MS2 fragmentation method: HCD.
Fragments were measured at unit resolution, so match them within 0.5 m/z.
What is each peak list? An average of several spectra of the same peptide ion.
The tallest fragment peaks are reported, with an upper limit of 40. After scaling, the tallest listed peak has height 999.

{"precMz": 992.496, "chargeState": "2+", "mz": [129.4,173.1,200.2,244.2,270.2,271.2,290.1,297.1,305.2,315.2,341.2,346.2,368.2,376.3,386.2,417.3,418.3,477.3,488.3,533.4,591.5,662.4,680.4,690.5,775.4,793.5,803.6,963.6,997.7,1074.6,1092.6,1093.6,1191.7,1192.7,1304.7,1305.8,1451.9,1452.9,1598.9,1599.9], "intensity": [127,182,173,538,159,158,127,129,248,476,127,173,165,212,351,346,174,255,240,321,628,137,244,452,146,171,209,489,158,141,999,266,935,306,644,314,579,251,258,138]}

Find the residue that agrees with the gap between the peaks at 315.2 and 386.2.
Gap 71.0: alanine (A), residue mass 71.0.

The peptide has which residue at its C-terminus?
Lysine, written K.

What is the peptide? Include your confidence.
DGAAAFFLVEC[Carbamidomethyl]IVNTASAK
Estimated confidence: very strong, 99%

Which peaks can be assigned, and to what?
173.1	b2
200.2	y2-H2O
244.2	b3
297.1	b4-H2O
305.2	y3
315.2	b4
368.2	b5-H2O
376.3	y4
386.2	b5
477.3	y5
533.4	b6
591.5	y6
662.4	b7-H2O
680.4	b7
690.5	y7
775.4	b8-H2O
793.5	b8
803.6	y8
963.6	y9
1074.6	y10-H2O
1092.6	y10
1093.6	y10+i
1191.7	y11
1192.7	y11+i
1304.7	y12
1305.8	y12+i
1451.9	y13
1452.9	y13+i
1598.9	y14
1599.9	y14+i

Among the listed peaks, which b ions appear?
b2, b3, b4, b5, b6, b7 and b8.

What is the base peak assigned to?
That's y10 at m/z 1092.6, in other words the last 10 residues (ECIVNTASAK), charge 1+.

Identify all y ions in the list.
y3, y4, y5, y6, y7, y8, y9, y10, y11, y12, y13 and y14.

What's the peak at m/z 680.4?
Ion b7 is the peak at m/z 680.4: the first 7 residues (DGAAAFF), charge 1+.